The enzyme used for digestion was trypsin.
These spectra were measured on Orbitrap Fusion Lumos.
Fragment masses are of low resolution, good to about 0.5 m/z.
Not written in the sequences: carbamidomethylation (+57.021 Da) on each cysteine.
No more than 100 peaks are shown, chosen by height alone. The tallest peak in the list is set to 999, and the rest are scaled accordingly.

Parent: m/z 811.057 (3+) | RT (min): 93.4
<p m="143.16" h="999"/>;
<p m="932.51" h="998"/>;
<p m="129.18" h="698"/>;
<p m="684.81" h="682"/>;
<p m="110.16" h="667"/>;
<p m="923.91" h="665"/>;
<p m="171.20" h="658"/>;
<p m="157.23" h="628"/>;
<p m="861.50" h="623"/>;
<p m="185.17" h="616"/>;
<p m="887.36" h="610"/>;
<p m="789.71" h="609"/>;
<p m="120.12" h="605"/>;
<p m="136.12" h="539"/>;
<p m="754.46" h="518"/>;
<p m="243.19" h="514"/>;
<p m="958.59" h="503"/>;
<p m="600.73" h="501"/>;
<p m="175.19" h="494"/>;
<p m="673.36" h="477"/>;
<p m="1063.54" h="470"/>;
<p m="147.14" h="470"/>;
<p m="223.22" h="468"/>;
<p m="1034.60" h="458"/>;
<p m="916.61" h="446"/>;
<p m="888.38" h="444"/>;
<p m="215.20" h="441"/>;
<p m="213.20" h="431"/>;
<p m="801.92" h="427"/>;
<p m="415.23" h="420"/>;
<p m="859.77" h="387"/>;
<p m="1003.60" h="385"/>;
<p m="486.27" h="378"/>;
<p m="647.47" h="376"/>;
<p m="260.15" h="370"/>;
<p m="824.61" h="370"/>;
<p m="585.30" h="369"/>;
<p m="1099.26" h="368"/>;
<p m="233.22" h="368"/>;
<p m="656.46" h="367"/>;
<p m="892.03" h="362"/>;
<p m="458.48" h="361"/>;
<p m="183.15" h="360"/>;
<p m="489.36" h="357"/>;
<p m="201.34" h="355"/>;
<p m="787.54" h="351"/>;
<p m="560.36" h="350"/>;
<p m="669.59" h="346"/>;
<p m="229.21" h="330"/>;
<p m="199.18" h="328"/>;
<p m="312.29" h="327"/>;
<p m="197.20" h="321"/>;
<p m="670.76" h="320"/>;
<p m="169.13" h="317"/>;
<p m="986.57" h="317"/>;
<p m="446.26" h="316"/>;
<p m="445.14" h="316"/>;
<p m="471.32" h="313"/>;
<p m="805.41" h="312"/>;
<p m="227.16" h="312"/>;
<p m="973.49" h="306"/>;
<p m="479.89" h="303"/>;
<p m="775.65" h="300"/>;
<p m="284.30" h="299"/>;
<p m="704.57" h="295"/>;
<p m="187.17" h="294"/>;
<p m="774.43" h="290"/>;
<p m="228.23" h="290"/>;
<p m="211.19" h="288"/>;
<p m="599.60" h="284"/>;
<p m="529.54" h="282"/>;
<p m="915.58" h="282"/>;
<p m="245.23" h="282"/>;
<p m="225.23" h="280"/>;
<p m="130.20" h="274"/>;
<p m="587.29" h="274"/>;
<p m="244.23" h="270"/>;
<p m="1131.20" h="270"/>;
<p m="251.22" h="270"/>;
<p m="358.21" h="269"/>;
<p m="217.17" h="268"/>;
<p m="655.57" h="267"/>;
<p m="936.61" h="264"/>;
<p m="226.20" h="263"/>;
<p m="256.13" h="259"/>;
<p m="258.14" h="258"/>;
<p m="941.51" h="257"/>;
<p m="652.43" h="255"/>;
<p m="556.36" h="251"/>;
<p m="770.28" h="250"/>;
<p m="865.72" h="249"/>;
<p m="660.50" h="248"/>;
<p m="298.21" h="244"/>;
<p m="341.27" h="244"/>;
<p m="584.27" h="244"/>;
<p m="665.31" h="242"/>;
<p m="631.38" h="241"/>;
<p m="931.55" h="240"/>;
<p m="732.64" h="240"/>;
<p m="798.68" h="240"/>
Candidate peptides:
1. AVEDAVKEM(ox)LEHMASTLAQGER [confident]
PTMs: oxidation on M9; Elemental formula: C100H167N29O37S2; Bonds covered: 14 of 21; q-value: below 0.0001; Stretches of unproven order: A1-V2, E3-D4, K7-L10, Q19-E21
What each peak is: [(110.16, "H immonium"), (143.16, "a2+"), (171.20, "b2+"), (175.19, "y1+"), (245.23, "y4++"), (415.23, "b4+"), (486.27, "b5+"), (489.36, "y4+"), (560.36, "y5+"), (585.30, "b6+"), (587.29, "b16+++"), (600.73, "y11++"), (665.31, "y12++"), (673.36, "y6+"), (684.81, "b12++"), (774.43, "y7+"), (805.41, "parent-H2O+++"), (861.50, "y8+"), (923.91, "y16++"), (932.51, "y9+"), (936.61, "b17++"), (973.49, "y17++"), (1063.54, "y10+"), (1131.20, "y20++")]